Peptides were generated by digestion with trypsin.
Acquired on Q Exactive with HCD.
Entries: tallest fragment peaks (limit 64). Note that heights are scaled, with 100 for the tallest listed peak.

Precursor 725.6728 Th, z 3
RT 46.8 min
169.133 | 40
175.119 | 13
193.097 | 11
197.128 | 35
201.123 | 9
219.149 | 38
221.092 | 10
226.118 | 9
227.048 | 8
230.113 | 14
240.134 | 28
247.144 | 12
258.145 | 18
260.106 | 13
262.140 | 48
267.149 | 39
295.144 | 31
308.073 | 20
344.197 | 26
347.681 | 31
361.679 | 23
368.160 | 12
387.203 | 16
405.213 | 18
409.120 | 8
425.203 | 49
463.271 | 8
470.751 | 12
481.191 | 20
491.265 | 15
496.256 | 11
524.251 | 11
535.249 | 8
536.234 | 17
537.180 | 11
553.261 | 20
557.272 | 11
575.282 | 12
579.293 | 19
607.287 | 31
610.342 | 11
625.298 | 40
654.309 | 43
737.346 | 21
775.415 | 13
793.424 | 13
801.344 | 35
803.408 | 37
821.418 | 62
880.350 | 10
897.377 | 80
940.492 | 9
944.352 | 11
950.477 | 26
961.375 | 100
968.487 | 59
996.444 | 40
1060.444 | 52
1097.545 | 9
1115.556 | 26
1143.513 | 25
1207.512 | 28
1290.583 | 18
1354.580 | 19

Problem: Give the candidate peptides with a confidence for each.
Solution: EKGYFPVFFVC[+57.0215]M[+15.9949]TQYDK 99%

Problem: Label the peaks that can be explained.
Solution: y2 = 262.140, y3 = 425.203, y4 = 553.261, y5 = 654.309, y6 = 801.344, y7 = 961.375, y7^2 = 481.191, y8 = 1060.444, y9 = 1207.512, y10 = 1354.580, b2 = 258.145, b5 = 625.298, b6^2 = 361.679, b7 = 821.418, b8 = 968.487, b9 = 1115.556, y4-H2O = 535.249, y4-NH3 = 536.234, y6-CH4SO = 737.346, y7-CH4SO = 897.377, y7-NH3 = 944.352, y8-CH4SO = 996.444, y9-CH4SO = 1143.513, y10-CH4SO = 1290.583, b2-H2O = 240.134, b5-H2O = 607.287, b7-H2O = 803.408, b8-H2O = 950.477, b9-H2O = 1097.545, a7 = 793.424, a8 = 940.492, int. PV-CO = 169.133, int. GY-CO = 193.097, int. PV = 197.128, int. VF-CO = 219.149, int. GY = 221.092, int. TQ = 230.113, int. VF = 247.144, int. VC[+57.0215] = 260.106, int. FF-CO = 267.149, int. FF = 295.144, int. C[+57.0215]M[+15.9949] = 308.073, int. FPV = 344.197, int. GYF = 368.160, int. C[+57.0215]M[+15.9949]T = 409.120, int. FPVF = 491.265, int. KGYF = 496.256, int. C[+57.0215]M[+15.9949]TQ = 537.180

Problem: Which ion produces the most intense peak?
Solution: m/z 961.375 represents y7, namely the last 7 residues (CMTQYDK), charge 1+.